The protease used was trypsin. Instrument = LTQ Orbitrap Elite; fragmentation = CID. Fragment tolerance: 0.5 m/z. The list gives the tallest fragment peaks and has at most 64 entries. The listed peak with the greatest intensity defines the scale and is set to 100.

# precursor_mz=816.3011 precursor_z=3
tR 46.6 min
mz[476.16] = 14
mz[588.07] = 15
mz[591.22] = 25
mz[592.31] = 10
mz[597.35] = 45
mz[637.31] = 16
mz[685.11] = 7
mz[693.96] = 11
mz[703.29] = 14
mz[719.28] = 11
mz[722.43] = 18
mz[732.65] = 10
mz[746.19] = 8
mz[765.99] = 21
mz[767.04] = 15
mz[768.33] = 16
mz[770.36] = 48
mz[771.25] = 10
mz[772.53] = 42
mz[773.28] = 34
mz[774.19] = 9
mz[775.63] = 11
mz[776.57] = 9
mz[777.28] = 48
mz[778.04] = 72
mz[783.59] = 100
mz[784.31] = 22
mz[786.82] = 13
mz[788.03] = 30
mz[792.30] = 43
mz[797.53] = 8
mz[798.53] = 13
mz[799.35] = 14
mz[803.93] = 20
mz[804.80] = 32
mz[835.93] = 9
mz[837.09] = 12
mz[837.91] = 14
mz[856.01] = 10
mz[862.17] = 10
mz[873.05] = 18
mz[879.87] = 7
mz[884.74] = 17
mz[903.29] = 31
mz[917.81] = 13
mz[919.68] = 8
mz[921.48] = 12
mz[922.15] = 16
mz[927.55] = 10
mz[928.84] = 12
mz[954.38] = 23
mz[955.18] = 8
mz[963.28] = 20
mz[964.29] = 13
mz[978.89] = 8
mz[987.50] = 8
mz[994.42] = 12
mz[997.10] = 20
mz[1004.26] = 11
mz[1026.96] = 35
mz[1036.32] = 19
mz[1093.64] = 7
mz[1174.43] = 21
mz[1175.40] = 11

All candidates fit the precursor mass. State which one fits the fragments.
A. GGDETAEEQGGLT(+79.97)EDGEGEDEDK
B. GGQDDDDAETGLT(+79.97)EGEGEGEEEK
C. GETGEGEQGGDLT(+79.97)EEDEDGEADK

B - GGQDDDDAETGLT(+79.97)EGEGEGEEEK. Ion matches (b and y): 3 for A, 16 for B and 3 for C.

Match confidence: very likely, 95%
Marked peaks: 591.22 -> y(5), 777.28 -> y(7), 963.28 -> y(9), 637.31 -> y(11)^2+, 772.53 -> y(14)^2+, 873.05 -> y(16)^2+, 903.29 -> b(9), 1004.26 -> b(10), 1174.43 -> b(12), 835.93 -> b(16)^2+, 928.84 -> b(18)^2+, 786.82 -> b(16)-H3PO4^2+, 879.87 -> b(18)-H3PO4^2+, 746.19 -> a(8), 693.96 -> y(12)^2+ or b(14)-H3PO4^2+, 703.29 -> y(6)-NH3 or b(7), 722.43 -> y(13)^2+ or b(15)-H3PO4^2+, 783.59 -> parent-H3PO4^3+, 592.31 -> y(5) isotope, 964.29 -> y(9) isotope